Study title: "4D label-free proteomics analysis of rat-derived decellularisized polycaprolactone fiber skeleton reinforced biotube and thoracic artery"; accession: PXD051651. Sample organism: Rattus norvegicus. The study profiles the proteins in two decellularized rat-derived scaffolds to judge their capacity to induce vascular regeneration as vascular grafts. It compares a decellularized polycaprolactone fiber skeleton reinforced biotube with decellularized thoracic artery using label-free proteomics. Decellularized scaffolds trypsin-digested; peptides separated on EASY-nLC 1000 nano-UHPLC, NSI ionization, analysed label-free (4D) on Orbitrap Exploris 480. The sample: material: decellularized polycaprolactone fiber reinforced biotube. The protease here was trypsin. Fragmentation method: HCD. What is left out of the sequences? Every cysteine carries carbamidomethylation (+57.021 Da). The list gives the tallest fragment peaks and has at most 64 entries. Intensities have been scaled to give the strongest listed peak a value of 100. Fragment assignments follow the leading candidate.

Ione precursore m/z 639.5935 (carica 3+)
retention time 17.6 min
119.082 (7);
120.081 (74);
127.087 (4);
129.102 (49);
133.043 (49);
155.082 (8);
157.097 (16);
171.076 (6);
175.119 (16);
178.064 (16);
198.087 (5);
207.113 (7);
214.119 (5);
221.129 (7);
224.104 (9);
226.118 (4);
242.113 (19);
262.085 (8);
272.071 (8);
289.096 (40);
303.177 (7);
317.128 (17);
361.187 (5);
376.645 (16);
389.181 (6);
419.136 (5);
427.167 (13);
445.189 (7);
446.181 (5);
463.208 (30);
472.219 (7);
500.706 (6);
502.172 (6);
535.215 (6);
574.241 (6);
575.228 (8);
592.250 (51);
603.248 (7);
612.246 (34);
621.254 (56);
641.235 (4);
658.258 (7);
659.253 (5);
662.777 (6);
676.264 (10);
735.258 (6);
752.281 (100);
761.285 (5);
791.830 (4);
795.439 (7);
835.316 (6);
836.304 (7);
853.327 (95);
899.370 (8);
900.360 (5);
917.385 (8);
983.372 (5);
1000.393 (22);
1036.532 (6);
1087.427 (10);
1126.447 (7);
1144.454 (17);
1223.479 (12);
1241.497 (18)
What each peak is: none made
Proposed sequence: no peptide assigned
Observed mass: 1915.759 Da